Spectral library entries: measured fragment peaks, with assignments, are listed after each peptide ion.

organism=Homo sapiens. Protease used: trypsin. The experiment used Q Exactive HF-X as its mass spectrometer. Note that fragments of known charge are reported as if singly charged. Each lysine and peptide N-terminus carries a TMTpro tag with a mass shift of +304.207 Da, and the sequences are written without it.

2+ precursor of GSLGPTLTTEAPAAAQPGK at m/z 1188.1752
peak 121.0287 I=46
peak 138.0550 I=529
peak 144.0656 I=54
peak 168.0655 I=161
peak 173.1496 I=26
peak 175.1189 I=64
peak 186.0760 I=105
peak 204.0867 I=217
peak 230.1702 I=158
peak 233.1800 I=26
peak 240.1341 I=44 internal-APA
peak 272.1718 I=34
peak 274.0922 I=53
peak 300.4446 I=122
peak 305.2140 I=117 whole tag
peak 311.1710 I=22 internal-APAA
peak 323.2253 I=66
peak 362.2361 I=58 b1
peak 366.1399 I=45
peak 376.2302 I=26
peak 388.2881 I=46
peak 406.2628 I=32
peak 421.2725 I=24 a2
peak 439.2300 I=26 internal-PAAAQ
peak 449.2681 I=167 b2
peak 451.3202 I=269 y1
peak 508.3414 I=58 y2
peak 533.3553 I=26
peak 534.3581 I=74 a3
peak 548.8201 I=31
peak 562.3529 I=197 b3
peak 604.3931 I=48
peak 605.3947 I=999 y3
peak 619.3739 I=232 b4
peak 694.9579 I=25
peak 715.4434 I=53 y4-H2O
peak 716.4258 I=99 b5
peak 733.4515 I=59 y4
peak 789.4767 I=23 a6
peak 799.4657 I=38 b6-H2O
peak 804.4910 I=87 y5
peak 817.4743 I=116 b6
peak 875.5256 I=49 y6
peak 902.5630 I=55 a7
peak 912.5475 I=48 b7-H2O
peak 930.5592 I=117 b7
peak 946.5587 I=28 y7
peak 1013.5974 I=33 b8-H2O
peak 1031.6044 I=121 b8
peak 1043.6182 I=270 y8
peak 1114.6515 I=79 y9
peak 1122.6470 I=24
peak 1132.6576 I=30 b9
peak 1139.1134 I=23
peak 1233.6981 I=37 a10
peak 1243.6853 I=50
peak 1261.6960 I=243 b10
peak 1332.7372 I=268 b11
peak 1500.8201 I=28 b13
peak 1571.8533 I=35 b14
peak 1642.8949 I=47 b15
peak 1770.9652 I=39 b16
peak 2215.2168 I=30
peak 2220.2285 I=58
Chance of being right: 99%

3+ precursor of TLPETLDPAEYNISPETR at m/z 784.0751
peak 110.0718 I=813
peak 112.0874 I=61 immonium R-NH3
peak 120.0811 I=126
peak 136.0620 I=70
peak 136.0758 I=223 immonium Y
peak 141.1024 I=232 internal-PA-CO
peak 158.0927 I=60 y1-NH3
peak 167.0818 I=91 internal-SP-H2O
peak 169.0974 I=334 internal-PA
peak 175.1192 I=317 y1
peak 185.0924 I=97 internal-SP
peak 187.1443 I=88 internal-TL-CO
peak 199.1079 I=78 internal-PE-CO
peak 213.0872 I=80 internal-DP
peak 215.1394 I=98 internal-TL
peak 227.1027 I=210 internal-PE
peak 230.1705 I=175
peak 233.1802 I=69
peak 265.1145 I=83
peak 276.1669 I=349 y2
peak 278.1136 I=77 internal-YN
peak 284.1245 I=76 internal-DPA
peak 298.1400 I=489 internal-PAE
peak 300.4468 I=105
peak 305.2139 I=196 whole tag
peak 310.1396 I=143 internal-PET-H2O
peak 323.2249 I=557
peak 328.1511 I=105 internal-PET
peak 362.2364 I=104
peak 376.2524 I=69
peak 388.2886 I=61
peak 406.2625 I=476 b1
peak 451.3200 I=184
peak 461.2026 I=65 internal-PAEY
peak 485.2359 I=124 y4-NH3
peak 491.3513 I=95 a2
peak 501.3360 I=102 b2-H2O
peak 502.2623 I=358 y4
peak 508.3416 I=91
peak 519.3467 I=999 b2
peak 548.3736 I=146
peak 556.2620 I=131 internal-PETLD
peak 575.2471 I=64 internal-PAEYN
peak 589.2946 I=440 y5
peak 624.3907 I=156
peak 677.4160 I=61
peak 702.3787 I=182 y6
peak 705.4118 I=74
peak 739.4177 I=75
peak 745.4424 I=484 b4
peak 816.4217 I=332 y7
peak 828.4811 I=292 b5-H2O
peak 834.4547 I=123
peak 846.4902 I=304 b5
peak 872.5644 I=68
peak 959.5726 I=96 b6
peak 979.4849 I=503 y8
peak 1062.5635 I=392
peak 1074.6012 I=645 b7
peak 1108.5280 I=355 y9
peak 1179.5632 I=176 y10
peak 1199.6248 I=190
peak 1259.5900 I=89 y11-NH3
peak 1276.6190 I=885 y11
Chance of being right: 99%

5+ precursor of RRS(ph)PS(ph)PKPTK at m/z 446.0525
peak 110.0717 I=107
peak 158.0925 I=16
peak 167.0815 I=38
peak 171.1129 I=51
peak 175.1190 I=89
peak 196.1529 I=17
peak 199.1076 I=21
peak 229.4846 I=42
peak 230.1703 I=52
peak 232.1768 I=23
peak 247.1715 I=23
peak 252.8111 I=24
peak 261.8352 I=21
peak 288.2013 I=18
peak 300.4503 I=32
peak 305.2140 I=239 whole tag
peak 309.2123 I=20 b2(2+)
peak 322.1873 I=55
peak 322.2409 I=23
peak 323.2245 I=87
peak 335.2086 I=23
peak 340.5211 I=35
peak 344.2253 I=38
peak 359.0273 I=21
peak 360.0282 I=61
peak 388.2881 I=204
peak 436.2674 I=20
peak 451.3205 I=199 y1
peak 452.6282 I=17
peak 461.3034 I=78
peak 461.6277 I=24
peak 467.6322 I=35
peak 467.7348 I=20
peak 502.3671 I=45
peak 514.2881 I=25
peak 517.6154 I=21
peak 525.3007 I=18
peak 530.3636 I=29
peak 532.7876 I=21
peak 534.3587 I=17 y2-H2O
peak 552.3686 I=227 y2
peak 562.3533 I=52
peak 649.4210 I=315 y3
peak 717.4470 I=18
peak 730.4197 I=79
peak 734.4335 I=23
peak 735.4365 I=29
peak 736.4407 I=39
peak 737.4395 I=74
peak 784.4160 I=53 b3
peak 784.4939 I=31
peak 835.4867 I=28
peak 852.5118 I=159
peak 870.5231 I=144
peak 891.5579 I=391
peak 949.5647 I=80
peak 950.4897 I=999 b5-H3PO4
peak 1178.7792 I=35 y5
peak 1353.8746 I=89
peak 1371.8763 I=179
peak 1451.8486 I=182
peak 1480.8473 I=51
peak 1497.8571 I=25
peak 1578.8223 I=42
Chance of being right: 99%

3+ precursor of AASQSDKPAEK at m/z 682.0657
peak 110.0717 I=373
peak 112.0872 I=95
peak 115.7457 I=59
peak 116.0708 I=74
peak 116.7211 I=56
peak 119.7355 I=62
peak 136.0757 I=134
peak 151.5884 I=61
peak 173.1499 I=92
peak 175.1190 I=455
peak 210.0394 I=313
peak 210.0481 I=273
peak 230.1702 I=668
peak 232.1770 I=134
peak 233.1801 I=184
peak 248.1940 I=105
peak 253.6419 I=66
peak 282.2361 I=67
peak 299.0873 I=79
peak 300.4406 I=137
peak 300.4526 I=93
peak 303.1776 I=153
peak 305.2142 I=461 whole tag
peak 323.2245 I=354
peak 330.4000 I=72
peak 348.2198 I=99
peak 348.2569 I=89 a1
peak 352.1976 I=398
peak 372.7898 I=68
peak 376.2516 I=335 b1
peak 388.2512 I=473
peak 388.2880 I=326
peak 447.2885 I=132 b2
peak 451.3194 I=337 y1
peak 508.2411 I=89
peak 534.3220 I=100 b3
peak 535.2734 I=83
peak 557.2911 I=73
peak 578.3093 I=77
peak 590.8809 I=272 y5(2+)
peak 594.3345 I=106
peak 648.8746 I=190 b7(2+)
peak 651.3984 I=80 y3
peak 653.0963 I=78
peak 748.4543 I=694 y4
peak 762.6639 I=80
peak 799.4583 I=124 y9(2+)
peak 834.9722 I=83 y10(2+)
peak 864.4406 I=380 b6
peak 881.4661 I=88
peak 887.5366 I=82
peak 942.0355 I=206
peak 1025.6350 I=276
peak 1071.1475 I=74
peak 1141.6104 I=89
peak 1142.6243 I=109
peak 1418.9464 I=75
peak 1723.9150 I=127
peak 1729.9425 I=168
peak 1731.9429 I=96
peak 1733.9581 I=100
peak 1735.9495 I=289
peak 1889.0682 I=999
peak 2044.1847 I=397 p
Chance of being right: 99%

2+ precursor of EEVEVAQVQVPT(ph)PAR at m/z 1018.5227
peak 110.0717 I=20
peak 120.0811 I=21
peak 138.0550 I=130
peak 144.0653 I=15
peak 168.0653 I=57
peak 175.1191 I=123 y1
peak 186.0760 I=32
peak 204.0867 I=76
peak 230.1701 I=53
peak 232.1407 I=59
peak 233.1799 I=31
peak 243.0262 I=38
peak 272.1719 I=21
peak 300.4446 I=93
peak 305.2139 I=54 whole tag
peak 323.2244 I=102
peak 343.2086 I=180 y3
peak 366.1395 I=18
peak 376.2877 I=20
peak 388.2883 I=32
peak 404.2838 I=41
peak 414.2569 I=35
peak 420.2414 I=17
peak 434.2577 I=29 b1
peak 451.3203 I=85
peak 463.2840 I=23
peak 523.2996 I=79 y5-H3PO4
peak 563.3005 I=31 b2
peak 618.3779 I=33
peak 621.2756 I=24 y5
peak 662.3685 I=31 b3
peak 686.2635 I=40
peak 696.4482 I=21
peak 791.4113 I=24 b4
peak 890.4791 I=19 b5
peak 891.4848 I=28
peak 913.0125 I=30
peak 920.9711 I=26
peak 940.3633 I=16
peak 959.7978 I=18
peak 961.0308 I=38
peak 961.5209 I=70 b6
peak 970.4066 I=32
peak 980.7941 I=22
peak 992.8096 I=18
peak 1071.5764 I=27
peak 1089.5760 I=32 b7
peak 1148.6556 I=16
peak 1188.6431 I=42 b8
peak 1277.5823 I=16
peak 1317.7010 I=33
peak 1415.7686 I=66 b10
peak 1539.7074 I=16
peak 1595.8572 I=40 b12-H3PO4
peak 1777.9222 I=94
peak 1782.9387 I=87
peak 1880.8979 I=20
peak 1939.0632 I=999
peak 1957.0753 I=195
peak 2019.0347 I=42
peak 2037.0474 I=340
peak 2037.4409 I=16
peak 2798.2781 I=43
peak 2801.2725 I=33
Chance of being right: 99%